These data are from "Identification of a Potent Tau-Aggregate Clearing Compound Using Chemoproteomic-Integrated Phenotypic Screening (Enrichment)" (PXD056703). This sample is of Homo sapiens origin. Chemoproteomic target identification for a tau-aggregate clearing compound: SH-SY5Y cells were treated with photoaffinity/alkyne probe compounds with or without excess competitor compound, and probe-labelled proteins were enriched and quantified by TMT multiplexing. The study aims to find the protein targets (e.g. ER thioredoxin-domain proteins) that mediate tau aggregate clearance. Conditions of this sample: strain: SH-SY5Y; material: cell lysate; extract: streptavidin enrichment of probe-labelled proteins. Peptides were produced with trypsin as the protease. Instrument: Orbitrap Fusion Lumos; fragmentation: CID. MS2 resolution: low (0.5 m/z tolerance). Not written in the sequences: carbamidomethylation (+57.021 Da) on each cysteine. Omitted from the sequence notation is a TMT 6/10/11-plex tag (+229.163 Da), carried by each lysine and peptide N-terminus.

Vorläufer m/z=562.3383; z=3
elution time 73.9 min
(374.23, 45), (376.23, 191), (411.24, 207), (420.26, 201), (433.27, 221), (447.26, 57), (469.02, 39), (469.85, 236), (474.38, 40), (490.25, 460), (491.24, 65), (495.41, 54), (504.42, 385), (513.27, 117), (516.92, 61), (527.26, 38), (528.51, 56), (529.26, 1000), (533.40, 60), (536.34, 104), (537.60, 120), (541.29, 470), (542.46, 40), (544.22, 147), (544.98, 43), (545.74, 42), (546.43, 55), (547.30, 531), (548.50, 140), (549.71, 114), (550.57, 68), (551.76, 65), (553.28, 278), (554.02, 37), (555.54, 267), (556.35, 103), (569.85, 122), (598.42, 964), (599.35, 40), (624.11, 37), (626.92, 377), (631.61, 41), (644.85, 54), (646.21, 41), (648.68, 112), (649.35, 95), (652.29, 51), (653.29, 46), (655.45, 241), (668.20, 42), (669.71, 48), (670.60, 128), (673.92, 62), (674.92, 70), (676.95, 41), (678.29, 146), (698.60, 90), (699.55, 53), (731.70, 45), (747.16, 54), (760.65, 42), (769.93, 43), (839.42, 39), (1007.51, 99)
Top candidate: SPAGPTVVSIGGGK
Est. probability: 0.99
Not ruled out: nothing close
Calculated monoisotopic mass: 1683.9925 Da
Bond coverage: 7 of 13
Taxon: Homo sapiens
Neutral mass: 1683.993 Da
Residues whose order the peaks leave open: S1-V7
Ions assigned: 376.23 = y1, 411.24 = b7-H2O++, 420.26 = b7++, 433.27 = y2, 469.85 = b8++, 490.25 = y3, 491.24 = y3 M+1, 504.42 = b9-H2O++, 513.27 = b9++, 529.26 = y4-H2O, 547.30 = y4, 569.85 = b10++, 598.42 = b11++, 626.92 = b12++, 655.45 = b13++, 839.42 = b7, 1007.51 = b9-H2O